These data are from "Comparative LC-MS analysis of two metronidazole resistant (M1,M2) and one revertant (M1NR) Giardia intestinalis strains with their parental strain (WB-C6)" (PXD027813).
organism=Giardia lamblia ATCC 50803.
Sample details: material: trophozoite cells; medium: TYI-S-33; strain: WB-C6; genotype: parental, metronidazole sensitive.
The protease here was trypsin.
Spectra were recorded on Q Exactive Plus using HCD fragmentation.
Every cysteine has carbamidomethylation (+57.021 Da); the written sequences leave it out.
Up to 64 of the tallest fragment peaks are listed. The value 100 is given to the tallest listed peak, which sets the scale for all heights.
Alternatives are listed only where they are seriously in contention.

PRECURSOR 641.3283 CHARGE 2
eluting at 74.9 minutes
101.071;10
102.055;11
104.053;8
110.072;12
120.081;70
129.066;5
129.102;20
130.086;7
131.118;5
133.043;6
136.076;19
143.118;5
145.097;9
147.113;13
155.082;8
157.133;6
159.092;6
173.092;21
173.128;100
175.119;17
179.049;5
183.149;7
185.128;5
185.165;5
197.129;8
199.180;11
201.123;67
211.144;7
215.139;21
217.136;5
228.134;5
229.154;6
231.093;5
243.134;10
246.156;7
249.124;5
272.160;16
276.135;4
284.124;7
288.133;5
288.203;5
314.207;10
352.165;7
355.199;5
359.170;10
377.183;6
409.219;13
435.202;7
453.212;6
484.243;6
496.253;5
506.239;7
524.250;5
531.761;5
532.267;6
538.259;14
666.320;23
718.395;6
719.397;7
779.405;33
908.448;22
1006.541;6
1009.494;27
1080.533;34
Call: SLATELQEYAR via the M+1 peak, 0.90
Modified residues: none; Monoisotopic mass: 1279.6408 Da; Matched intensity: 61%; Bonds covered: 9 of 10; Order taken from the database: S1-L2
Ion assignments:
| m/z | ion |
|---|---|
| 101.071 | imm(Q) |
| 102.055 | imm(E) |
| 136.076 | imm(Y) |
| 145.097 | internal AT-CO |
| 155.082 | internal AT-H2O |
| 157.133 | internal LA-CO |
| 173.092 | internal AT |
| 173.128 | a2 |
| 175.119 | y1 |
| 185.128 | internal LA |
| 201.123 | b2 |
| 215.139 | internal EL-CO |
| 243.134 | internal EL |
| 246.156 | y2 |
| 272.160 | b3 |
| 355.199 | b4-H2O |
| 409.219 | y3 |
| 484.243 | b5-H2O |
| 531.761 | y9-H2O++ |
| 532.267 | y9-H2O++ iso1 |
| 538.259 | y4 |
| 666.320 | y5 |
| 779.405 | y6 |
| 908.448 | y7 |
| 1009.494 | y8 |
| 1080.533 | y9 |